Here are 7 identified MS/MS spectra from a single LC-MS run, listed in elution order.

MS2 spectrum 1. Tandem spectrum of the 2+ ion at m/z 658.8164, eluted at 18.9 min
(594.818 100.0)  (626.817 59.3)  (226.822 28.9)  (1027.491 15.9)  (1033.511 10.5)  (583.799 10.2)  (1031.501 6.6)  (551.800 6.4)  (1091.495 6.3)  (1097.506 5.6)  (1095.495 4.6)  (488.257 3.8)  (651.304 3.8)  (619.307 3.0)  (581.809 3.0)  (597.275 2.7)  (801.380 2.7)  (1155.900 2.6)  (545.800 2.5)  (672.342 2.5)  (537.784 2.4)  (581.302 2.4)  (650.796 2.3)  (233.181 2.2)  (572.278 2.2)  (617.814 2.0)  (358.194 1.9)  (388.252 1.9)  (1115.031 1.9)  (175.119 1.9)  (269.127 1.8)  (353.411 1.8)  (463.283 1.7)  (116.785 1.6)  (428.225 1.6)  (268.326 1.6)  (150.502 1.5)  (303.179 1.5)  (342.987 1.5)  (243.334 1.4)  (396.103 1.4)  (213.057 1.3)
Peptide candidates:
- [+304.2071]-M[+15.9949]EM[+15.9949]TNAQR (highly likely, 90%)
PTMs: a TMTpro tag on the N-terminus, oxidation on M1 and oxidation on M3
Theoretical neutral mass: 1315.6185 Da
Cleavages seen: 4 of 7
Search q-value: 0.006
Order taken from the database: M1-E2, M3-T4, N5-A6
Ion assignments: 175.12: y1, 303.18: y2, 488.26: y4, 572.28: y5-NH3, 581.30: b2, 626.82: prec-CH4SO++, 672.34: y6-CH4SO, 801.38: y7-CH4SO

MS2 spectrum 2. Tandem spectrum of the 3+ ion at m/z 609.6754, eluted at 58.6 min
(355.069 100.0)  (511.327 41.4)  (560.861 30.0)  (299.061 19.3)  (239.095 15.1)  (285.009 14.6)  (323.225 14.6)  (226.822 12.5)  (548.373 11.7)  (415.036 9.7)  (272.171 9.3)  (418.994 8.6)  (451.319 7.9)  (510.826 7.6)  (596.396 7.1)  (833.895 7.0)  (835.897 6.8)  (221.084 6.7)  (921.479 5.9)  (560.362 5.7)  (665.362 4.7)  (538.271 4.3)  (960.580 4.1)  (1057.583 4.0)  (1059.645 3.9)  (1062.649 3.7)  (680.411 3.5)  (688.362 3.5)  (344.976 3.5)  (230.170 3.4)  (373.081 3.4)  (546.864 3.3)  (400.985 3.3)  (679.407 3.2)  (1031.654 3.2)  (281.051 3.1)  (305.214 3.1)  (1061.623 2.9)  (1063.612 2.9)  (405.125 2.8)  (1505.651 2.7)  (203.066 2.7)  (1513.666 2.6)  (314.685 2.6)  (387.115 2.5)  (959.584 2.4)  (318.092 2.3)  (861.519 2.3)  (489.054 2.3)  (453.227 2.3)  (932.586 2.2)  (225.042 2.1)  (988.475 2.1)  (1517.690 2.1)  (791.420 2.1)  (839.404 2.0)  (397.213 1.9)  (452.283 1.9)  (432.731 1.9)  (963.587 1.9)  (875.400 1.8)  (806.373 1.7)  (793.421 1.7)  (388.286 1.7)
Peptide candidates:
- [+304.2071]-C[+57.0215]TVQAGLMNPK[+304.2071] (highly likely, 90%)
PTMs: a TMTpro tag on the N-terminus, carbamidomethylation on C1 and a TMTpro tag on K11
Theoretical neutral mass: 1826.0040 Da
Cleavages seen: 5 of 10
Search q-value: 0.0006
Order taken from the database: C1-V3, A5-G6, L7-N9
Ion assignments: 305.21: tag ion, 451.32: y1, 548.37: y2, 665.36: b3, 793.42: b4, 921.48: b6

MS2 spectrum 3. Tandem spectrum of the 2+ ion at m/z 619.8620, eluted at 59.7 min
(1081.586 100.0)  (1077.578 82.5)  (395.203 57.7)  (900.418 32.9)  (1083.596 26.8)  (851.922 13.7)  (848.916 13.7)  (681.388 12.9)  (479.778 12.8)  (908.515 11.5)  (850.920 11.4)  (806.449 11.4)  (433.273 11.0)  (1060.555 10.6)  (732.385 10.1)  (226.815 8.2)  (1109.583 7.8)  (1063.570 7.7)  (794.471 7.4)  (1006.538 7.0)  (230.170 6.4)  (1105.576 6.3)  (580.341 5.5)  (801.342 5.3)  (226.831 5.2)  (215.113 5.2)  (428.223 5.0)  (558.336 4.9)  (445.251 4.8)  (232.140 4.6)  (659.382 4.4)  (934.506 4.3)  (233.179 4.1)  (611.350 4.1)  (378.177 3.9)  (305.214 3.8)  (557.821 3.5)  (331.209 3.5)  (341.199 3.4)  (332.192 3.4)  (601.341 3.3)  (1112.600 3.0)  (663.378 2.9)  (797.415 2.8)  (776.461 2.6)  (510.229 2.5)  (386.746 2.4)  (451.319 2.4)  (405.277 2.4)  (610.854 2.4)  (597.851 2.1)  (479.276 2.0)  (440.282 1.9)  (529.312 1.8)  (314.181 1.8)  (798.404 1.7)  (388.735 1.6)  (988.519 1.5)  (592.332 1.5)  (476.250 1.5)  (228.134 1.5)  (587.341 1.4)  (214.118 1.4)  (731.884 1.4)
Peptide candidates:
- [+304.2071]-QFTINVGR (almost certain, 99%)
PTMs: a TMTpro tag on the N-terminus
Theoretical neutral mass: 1237.7104 Da
Cleavages seen: 6 of 7
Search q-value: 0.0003
Order taken from the database: G7-R8
Ion assignments: 215.11: y2-NH3, 232.14: y2, 305.21: tag ion, 314.18: y3-NH3, 331.21: y3, 405.28: a1, 428.22: y4-NH3, 433.27: b1, 445.25: y4, 558.34: y5, 580.34: b2, 610.85: prec-H2O++, 611.35: prec-NH3++, 659.38: y6, 663.38: b3-H2O, 681.39: b3, 776.46: b4-H2O, 794.47: b4, 806.45: y7, 908.52: b5

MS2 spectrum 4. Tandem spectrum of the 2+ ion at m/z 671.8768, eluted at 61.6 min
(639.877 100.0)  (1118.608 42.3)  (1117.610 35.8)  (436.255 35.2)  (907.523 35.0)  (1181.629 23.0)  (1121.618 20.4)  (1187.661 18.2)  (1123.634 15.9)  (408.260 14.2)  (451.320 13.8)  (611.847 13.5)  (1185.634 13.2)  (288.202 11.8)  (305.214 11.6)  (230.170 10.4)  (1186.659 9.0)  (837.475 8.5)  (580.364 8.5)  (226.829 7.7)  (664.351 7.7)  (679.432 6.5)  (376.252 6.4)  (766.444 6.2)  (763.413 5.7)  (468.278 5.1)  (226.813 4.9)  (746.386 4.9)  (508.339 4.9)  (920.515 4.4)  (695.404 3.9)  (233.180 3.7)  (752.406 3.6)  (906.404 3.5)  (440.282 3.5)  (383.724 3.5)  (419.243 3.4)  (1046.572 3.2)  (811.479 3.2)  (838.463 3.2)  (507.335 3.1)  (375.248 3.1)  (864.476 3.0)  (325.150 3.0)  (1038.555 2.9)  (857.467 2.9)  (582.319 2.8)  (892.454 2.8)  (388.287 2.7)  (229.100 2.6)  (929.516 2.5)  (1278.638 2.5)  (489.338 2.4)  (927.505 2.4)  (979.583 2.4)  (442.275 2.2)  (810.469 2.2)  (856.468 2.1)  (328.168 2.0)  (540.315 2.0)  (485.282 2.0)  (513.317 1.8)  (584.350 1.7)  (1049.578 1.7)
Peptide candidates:
- [+304.2071]-YNLAAM[+15.9949]IAR (highly likely, 90%)
PTMs: a TMTpro tag on the N-terminus and oxidation on M6
Theoretical neutral mass: 1341.7399 Da
Cleavages seen: 5 of 8
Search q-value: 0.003
Order taken from the database: M6-R9
Ion assignments: 305.21: tag ion, 440.28: a1, 442.28: y4-CH4SO, 468.28: b1, 513.32: y5-CH4SO, 582.32: b2, 584.35: y6-CH4SO, 639.88: prec-CH4SO++, 695.40: b3, 766.44: b4, 811.48: y8-CH4SO, 837.48: b5, 920.52: b6-CH4SO

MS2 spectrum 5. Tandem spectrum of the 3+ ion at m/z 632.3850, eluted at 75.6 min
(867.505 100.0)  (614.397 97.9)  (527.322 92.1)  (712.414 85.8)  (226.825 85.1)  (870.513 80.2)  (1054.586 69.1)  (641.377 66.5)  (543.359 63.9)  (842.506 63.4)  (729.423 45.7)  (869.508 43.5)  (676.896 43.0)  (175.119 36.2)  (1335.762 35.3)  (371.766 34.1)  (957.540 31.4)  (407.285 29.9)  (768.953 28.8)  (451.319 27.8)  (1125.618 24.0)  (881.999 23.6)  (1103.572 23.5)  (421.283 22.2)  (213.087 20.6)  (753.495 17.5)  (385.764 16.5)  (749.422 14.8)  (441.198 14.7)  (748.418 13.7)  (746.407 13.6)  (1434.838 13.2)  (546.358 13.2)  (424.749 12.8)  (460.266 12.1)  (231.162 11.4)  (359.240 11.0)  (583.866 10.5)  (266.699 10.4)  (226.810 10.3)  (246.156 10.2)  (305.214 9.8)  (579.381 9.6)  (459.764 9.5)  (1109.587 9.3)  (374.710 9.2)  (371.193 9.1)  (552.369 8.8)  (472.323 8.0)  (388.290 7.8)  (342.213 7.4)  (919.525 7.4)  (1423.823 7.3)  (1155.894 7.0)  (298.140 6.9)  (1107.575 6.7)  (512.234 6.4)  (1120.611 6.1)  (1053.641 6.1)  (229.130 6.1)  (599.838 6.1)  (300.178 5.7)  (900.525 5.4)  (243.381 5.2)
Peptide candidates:
- [+304.2071]-RVPLAPDIDAAIIAR (almost certain, 99%)
PTMs: a TMTpro tag on the N-terminus
Theoretical neutral mass: 1894.1325 Da
Cleavages seen: 13 of 14
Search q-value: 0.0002
Order taken from the database: P3-L4
Ion assignments: 175.12: y1, 213.09: int(PD), 229.13: y2-NH3, 231.16: b1++, 246.16: y2, 305.21: tag ion, 342.21: y3-NH3, 359.24: y3, 371.19: int(IDAA), 385.76: b4++, 421.28: b5++, 441.20: int(PDID), 472.32: y4, 512.23: int(PDIDA), 527.32: b7++, 543.36: y5, 583.87: b8++, 614.40: y6, 641.38: b9++, 676.90: b10++, 712.41: b11++, 729.42: y7, 753.50: b4-NH3, 768.95: b12++, 842.51: y8, 957.54: y9, 1053.64: b7, 1054.59: y10, 1125.62: y11, 1335.76: y13, 1423.82: b11, 1434.84: y14

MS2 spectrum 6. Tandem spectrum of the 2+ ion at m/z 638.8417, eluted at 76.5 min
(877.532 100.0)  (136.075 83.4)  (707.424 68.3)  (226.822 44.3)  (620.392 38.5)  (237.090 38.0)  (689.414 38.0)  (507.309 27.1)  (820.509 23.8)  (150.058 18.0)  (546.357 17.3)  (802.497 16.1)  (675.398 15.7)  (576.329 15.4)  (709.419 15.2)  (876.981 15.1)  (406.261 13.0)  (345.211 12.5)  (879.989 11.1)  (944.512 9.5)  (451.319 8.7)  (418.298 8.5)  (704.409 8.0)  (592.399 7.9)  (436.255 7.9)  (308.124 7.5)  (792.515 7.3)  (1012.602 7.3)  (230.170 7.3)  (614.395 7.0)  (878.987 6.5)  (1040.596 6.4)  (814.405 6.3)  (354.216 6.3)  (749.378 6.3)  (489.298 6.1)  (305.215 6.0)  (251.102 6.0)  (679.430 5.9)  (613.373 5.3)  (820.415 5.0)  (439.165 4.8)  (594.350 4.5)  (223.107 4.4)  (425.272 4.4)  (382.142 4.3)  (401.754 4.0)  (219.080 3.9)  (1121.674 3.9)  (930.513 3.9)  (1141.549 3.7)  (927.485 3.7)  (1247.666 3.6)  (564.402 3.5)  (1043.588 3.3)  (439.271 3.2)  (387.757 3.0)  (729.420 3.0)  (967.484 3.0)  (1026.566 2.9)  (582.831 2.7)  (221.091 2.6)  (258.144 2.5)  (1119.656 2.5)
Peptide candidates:
- [+304.2071]-TTLSLGYSM (almost certain, 99%)
PTMs: a TMTpro tag on the N-terminus
Theoretical neutral mass: 1275.6705 Da
Cleavages seen: 8 of 8
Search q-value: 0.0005
Order taken from the database: none
Ion assignments: 136.08: immonium Y, 150.06: y1, 219.08: y2-H2O, 221.09: int(GY), 223.11: int(YS-CO), 237.09: y2, 251.10: int(YS), 258.14: int(SLG), 305.22: tag ion, 308.12: int(GYS), 382.14: y3-H2O, 406.26: b1, 439.17: y4-H2O, 489.30: b2-H2O, 507.31: b2, 592.40: a3, 620.39: b3, 679.43: a4, 689.41: b4-H2O, 707.42: b4, 792.52: a5, 802.50: b5-H2O, 820.51: b5, 877.53: b6, 1012.60: a7, 1040.60: b7
Probable second peptide in the scan: [+304.2071]-LQYYVNTDQLVVR [z=3] - 546.36: b2, 614.40: y5, 709.42: b3, 729.42: y6, 944.51: y8, 1043.59: y9

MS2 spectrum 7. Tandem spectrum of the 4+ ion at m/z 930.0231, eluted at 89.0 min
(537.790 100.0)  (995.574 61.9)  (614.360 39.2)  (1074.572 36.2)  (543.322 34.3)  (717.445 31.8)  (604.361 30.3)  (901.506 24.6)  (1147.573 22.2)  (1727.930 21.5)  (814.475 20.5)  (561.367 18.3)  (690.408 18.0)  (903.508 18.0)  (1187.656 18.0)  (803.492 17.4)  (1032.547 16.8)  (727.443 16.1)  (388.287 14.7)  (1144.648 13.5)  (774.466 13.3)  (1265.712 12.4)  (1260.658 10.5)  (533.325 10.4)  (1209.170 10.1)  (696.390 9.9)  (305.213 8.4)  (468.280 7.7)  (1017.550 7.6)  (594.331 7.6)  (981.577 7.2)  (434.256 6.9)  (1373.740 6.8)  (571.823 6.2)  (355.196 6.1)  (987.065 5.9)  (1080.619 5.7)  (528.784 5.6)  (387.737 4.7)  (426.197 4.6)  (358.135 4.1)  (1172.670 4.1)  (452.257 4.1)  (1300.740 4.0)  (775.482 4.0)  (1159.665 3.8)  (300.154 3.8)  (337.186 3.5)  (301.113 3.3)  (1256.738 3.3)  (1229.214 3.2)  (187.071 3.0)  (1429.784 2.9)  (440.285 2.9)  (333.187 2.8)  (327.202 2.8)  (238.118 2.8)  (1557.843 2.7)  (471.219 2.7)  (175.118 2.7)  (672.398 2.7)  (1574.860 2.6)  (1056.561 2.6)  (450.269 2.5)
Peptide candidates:
- [+304.2071]-EVALGENGIIEGAK[+304.2071]PGTVLIDMSSIAPLASR (almost certain, 99%)
PTMs: a TMTpro tag on the N-terminus and a TMTpro tag on K14
Theoretical neutral mass: 3716.0679 Da
Cleavages seen: 24 of 30
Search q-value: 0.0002
Order taken from the database: G12-A13, P15-V18, P27-L28, A29-S30
Ion assignments: 175.12: y1, 187.07: int(GE), 300.15: int(LGE), 301.11: int(GEN), 305.21: tag ion, 333.19: y3, 355.20: int(PGTV), 358.14: int(GENG), 434.26: b1, 468.28: int(PGTVL), 533.33: b2, 543.32: y5, 561.37: int(GAK[+304.2071]), 604.36: b3, 614.36: y6, 690.41: int(EGAK[+304.2071]), 717.45: b4, 727.44: y7, 774.47: b5, 814.48: y8, 901.51: y9, 903.51: b6, 987.07: b14-NH3++, 995.57: b14++, 1017.55: b7, 1032.55: y10, 1056.56: b8-H2O, 1074.57: b8, 1080.62: y18++, 1144.65: y20++, 1147.57: y11, 1159.67: a9, 1172.67: b18++, 1187.66: b9, 1209.17: y21++, 1229.21: b19++, 1260.66: y12, 1265.71: y22++, 1300.74: b10, 1373.74: y13, 1429.78: b11, 1557.84: b13, 1727.93: y17

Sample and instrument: The protein sample was treated with trypsin for digestion. The experiment used Orbitrap Fusion Lumos as its mass spectrometer.